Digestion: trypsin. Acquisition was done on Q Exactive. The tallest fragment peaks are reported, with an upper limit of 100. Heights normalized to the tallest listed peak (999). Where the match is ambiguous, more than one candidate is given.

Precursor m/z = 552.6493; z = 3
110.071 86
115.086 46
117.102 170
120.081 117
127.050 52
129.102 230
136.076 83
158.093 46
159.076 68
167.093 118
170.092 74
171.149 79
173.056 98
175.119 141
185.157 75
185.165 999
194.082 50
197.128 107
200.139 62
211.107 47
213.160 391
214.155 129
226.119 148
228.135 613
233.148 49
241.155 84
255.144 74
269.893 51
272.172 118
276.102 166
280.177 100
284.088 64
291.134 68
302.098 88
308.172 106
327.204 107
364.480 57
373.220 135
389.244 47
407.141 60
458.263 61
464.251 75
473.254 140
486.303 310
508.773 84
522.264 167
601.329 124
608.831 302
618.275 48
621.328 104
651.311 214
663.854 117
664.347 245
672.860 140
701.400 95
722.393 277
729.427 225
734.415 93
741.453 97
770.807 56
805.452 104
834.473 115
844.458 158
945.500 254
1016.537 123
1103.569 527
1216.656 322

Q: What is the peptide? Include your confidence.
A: LVVQISATDKDITPR
Reliability: 99%

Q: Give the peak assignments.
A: 158.093 = y1-NH3, 159.076 = int SA, 175.119 = y1, 185.165 = a2, 200.139 = int VQ-CO, 213.160 = b2, 228.135 = int VQ, 255.144 = y2-NH3, 272.172 = y2, 327.204 = int VVQ, 373.220 = y3, 458.263 = int KDIT, 464.251 = y8-H2O(2+), 473.254 = y8(2+), 486.303 = y4, 508.773 = y9(2+), 601.329 = y5, 608.831 = y11(2+), 663.854 = y12-H2O(2+), 664.347 = y12-NH3(2+), 672.860 = y12(2+), 722.393 = y13(2+), 729.427 = y6, 844.458 = y7, 945.500 = y8, 1016.537 = y9, 1103.569 = y10, 1216.656 = y11